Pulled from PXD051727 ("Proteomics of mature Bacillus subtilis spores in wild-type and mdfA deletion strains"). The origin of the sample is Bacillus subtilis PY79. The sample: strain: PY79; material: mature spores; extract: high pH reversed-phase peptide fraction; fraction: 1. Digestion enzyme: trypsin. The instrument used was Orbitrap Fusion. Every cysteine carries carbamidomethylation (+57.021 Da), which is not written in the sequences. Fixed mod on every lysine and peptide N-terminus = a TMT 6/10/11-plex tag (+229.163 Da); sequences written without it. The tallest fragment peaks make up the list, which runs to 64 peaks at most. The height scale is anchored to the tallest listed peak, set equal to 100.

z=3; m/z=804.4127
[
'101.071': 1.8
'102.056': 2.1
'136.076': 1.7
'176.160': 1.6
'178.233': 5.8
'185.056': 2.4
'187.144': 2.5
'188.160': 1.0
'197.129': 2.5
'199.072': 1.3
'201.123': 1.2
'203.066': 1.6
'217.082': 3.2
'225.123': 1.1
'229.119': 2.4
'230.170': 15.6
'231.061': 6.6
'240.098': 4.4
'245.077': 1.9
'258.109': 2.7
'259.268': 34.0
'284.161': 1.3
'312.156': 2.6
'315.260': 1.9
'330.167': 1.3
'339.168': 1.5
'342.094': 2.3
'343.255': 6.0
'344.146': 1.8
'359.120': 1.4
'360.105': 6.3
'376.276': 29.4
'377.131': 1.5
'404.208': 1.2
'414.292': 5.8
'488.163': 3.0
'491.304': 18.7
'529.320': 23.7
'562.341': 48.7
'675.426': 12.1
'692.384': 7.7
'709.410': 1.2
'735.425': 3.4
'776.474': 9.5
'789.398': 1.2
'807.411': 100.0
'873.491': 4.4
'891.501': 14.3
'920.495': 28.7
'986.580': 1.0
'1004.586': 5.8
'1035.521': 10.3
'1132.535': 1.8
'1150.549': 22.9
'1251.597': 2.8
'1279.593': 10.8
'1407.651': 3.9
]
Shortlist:
* LADYDIN(deam)DEQLDTIADK [very high, 99%]
Chemical formula: C99[13C]8H169N21[15N]2O39 | Theoretical neutral mass: 2410.2157 Da | Mass error: +0.2 ppm | Intensity explained: 87% | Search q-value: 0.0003 | From protein: Probable NADH-dependent butanol dehydrogenase 1 (yugJ, O05239) | Protein positions: 345-361 | Species: Bacillus subtilis
Peak identities:
101.071 → immonium Q
102.056 → immonium E
136.076 → immonium Y
199.072 → int(DT-H2O)
201.123 → int(DI-CO)
203.066 → int(N(deam)D-CO)
217.082 → int(DT)
229.119 → int(DI)
230.170 → tag ion
231.061 → int(N(deam)D)
240.098 → int(EQ-H2O)
245.077 → int(DE)
258.109 → int(EQ)
312.156 → int(LDT-H2O)
315.260 → a1
330.167 → int(LDT)
342.094 → int(N(deam)DE-H2O)
343.255 → b1
344.146 → int(DIN(deam))
360.105 → int(N(deam)DE)
376.276 → y1
414.292 → b2
488.163 → int(N(deam)DEQ)
491.304 → y2
529.320 → b3
562.341 → y3
675.426 → y4
692.384 → b4
776.474 → y5
789.398 → b5-H2O
807.411 → b5
873.491 → y6-H2O
891.501 → y6
920.495 → b6
986.580 → y7-H2O
1004.586 → y7
1035.521 → b7
1132.535 → b8-H2O
1150.549 → b8
1251.597 → a9
1279.593 → b9
1407.651 → b10